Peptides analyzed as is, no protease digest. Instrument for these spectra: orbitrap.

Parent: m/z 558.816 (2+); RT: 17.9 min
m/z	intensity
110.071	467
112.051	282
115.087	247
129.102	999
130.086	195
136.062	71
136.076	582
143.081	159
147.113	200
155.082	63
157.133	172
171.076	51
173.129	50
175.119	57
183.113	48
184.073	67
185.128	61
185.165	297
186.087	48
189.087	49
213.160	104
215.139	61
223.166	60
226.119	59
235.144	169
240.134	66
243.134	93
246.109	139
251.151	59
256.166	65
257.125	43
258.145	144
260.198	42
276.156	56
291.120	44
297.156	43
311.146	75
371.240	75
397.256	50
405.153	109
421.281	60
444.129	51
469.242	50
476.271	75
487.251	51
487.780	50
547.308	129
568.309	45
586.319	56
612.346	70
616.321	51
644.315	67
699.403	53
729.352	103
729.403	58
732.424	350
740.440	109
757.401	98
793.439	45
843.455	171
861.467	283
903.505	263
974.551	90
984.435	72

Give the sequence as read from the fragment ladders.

The precursor at m/z 558.816 with charge 2+ has a neutral mass of 1115.617 Da.

We read the y series from the C-terminus, starting from water plus a proton (19.018):
y1 147.113: +128.095 = K
y2 276.156: +129.043 = E
y4 476.271: +200.115 = a gap (could be L/I + S, or T + V, in either order)
y5 547.308: +71.037 = A
y7 732.424: +185.116 = a gap (could be G + K, in either order)
y8 861.467: +129.043 = E
y9 974.551: +113.084 = L/I
The last y ion falls 142.07 short of MH+, which corresponds to possibly A + A

b ions: N-terminus first, starting mass one proton (1.007):
b2 143.081: +142.074 = possibly A + A
b3 256.166: +113.085 = L/I

Sequence with mass gaps: {142.074}LE{185.116}A{200.115}EK. I and L are not distinguished.

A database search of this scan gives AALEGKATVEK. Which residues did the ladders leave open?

142.074 Da is AA, whose residues add up to 142.074.
185.116 Da is GK, whose residues add up to 185.116.
200.115 Da is TV, whose residues add up to 200.116.
The whole peptide comes to 1115.619 Da, against 1115.617 measured.

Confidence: high, 99%
Peak labels: 115.087 a2, 129.102 y1-18, 130.086 y1-17, 143.081 b2, 147.113 y1, 256.166 b3, 258.145 y2-18, 276.156 y2, 476.271 y4, 487.780 y9^2, 547.308 y5, 732.424 y7, 843.455 y8-18, 861.467 y8, 974.551 y9